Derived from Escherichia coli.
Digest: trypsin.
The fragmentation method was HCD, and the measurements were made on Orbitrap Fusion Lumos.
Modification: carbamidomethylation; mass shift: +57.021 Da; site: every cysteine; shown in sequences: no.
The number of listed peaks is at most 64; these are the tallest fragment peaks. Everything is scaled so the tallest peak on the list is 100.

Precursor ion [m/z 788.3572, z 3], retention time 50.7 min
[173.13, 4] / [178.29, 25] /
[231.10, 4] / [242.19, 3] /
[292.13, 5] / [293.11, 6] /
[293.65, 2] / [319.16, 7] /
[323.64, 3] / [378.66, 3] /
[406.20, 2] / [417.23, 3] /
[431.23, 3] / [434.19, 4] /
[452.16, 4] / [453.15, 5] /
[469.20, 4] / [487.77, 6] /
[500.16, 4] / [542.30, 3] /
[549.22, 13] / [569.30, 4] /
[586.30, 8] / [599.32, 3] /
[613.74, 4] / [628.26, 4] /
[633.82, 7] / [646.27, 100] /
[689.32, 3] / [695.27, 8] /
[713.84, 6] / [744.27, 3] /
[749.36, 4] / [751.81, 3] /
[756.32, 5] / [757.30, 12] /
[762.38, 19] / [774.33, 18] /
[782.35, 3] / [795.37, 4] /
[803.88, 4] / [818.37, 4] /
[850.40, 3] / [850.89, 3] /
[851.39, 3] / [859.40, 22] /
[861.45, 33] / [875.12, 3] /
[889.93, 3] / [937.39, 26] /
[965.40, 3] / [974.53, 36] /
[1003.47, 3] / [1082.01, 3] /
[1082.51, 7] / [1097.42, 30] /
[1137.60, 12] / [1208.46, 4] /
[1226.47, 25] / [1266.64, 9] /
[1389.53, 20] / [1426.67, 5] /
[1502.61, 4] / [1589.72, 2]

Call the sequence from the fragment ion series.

A precursor at m/z 788.3572 with charge 3+ means a neutral mass of 2362.050 Da.

For the y series, read from the C-terminus and start from water plus a proton (19.018):
y? 319.16: +300.14 = tentatively H + Y, or N + W, order unknown
y? 434.19: +115.03 = D
y? 549.22: +115.03 = D
y? 646.27: +97.05 = P
y? 774.33: +128.06 = Q
y? 937.39: +163.06 = Y
y? 1097.42: +160.03 = C(+57.02)
y? 1226.47: +129.05 = E
y? 1389.53: +163.06 = Y
y? 1502.61: +113.08 = L/I
Whole peptide (MH+) minus the last y ion: 860.45 = an unread stretch

The b series goes from the N-terminus, and its starting value is a proton (1.007):
b? 542.30: +541.29 = an unread stretch
b? 599.32: +57.02 = G
b? 762.38: +163.06 = Y
b? 861.45: +99.07 = V
b? 974.53: +113.08 = L/I
b? 1137.60: +163.07 = Y
b? 1266.64: +129.04 = E
b? 1426.67: +160.03 = C(+57.02)
b? 1589.72: +163.05 = Y

Result: {541.29}GYVLYECYQPDD{300.14}, incomplete where a mass is shown. L stands for leucine or isoleucine, which have the same mass.

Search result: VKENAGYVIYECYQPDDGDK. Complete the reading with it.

541.29: VKENA, 541.286 by calculation
300.14: GDK, 300.143 by calculation
Its calculated mass is 2362.042 Da, and the precursor gives 2362.050.

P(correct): 0.99
Fragment annotation:
m/z 292.13: internal YQ
m/z 293.11: internal YE
m/z 319.16: y3
m/z 323.64: y6++
m/z 378.66: y7-H2O++
m/z 406.20: internal IYE
m/z 431.23: b8++
m/z 434.19: y4
m/z 452.16: internal CYQ
m/z 453.15: internal YEC
m/z 469.20: y8++
m/z 487.77: b9++
m/z 500.16: internal PDDGD
m/z 542.30: b5
m/z 549.22: y5
m/z 569.30: b10++
m/z 599.32: b6
m/z 613.74: y10++
m/z 628.26: y6-H2O
m/z 633.82: b11++
m/z 646.27: y6
m/z 695.27: y11++
m/z 713.84: b12++
m/z 751.81: y12++
m/z 756.32: y7-H2O
m/z 757.30: y7-NH3
m/z 762.38: b7
m/z 774.33: y7
m/z 782.35: parent-H2O+++
m/z 795.37: b13++
m/z 850.89: b14-NH3++
m/z 851.39: b14-NH3++ M+1
m/z 859.40: b14++
m/z 861.45: b8
m/z 937.39: y8
m/z 974.53: b9
m/z 1097.42: y9
m/z 1137.60: b10
m/z 1208.46: y10-H2O
m/z 1226.47: y10
m/z 1266.64: b11
m/z 1389.53: y11
m/z 1426.67: b12
m/z 1502.61: y12
m/z 1589.72: b13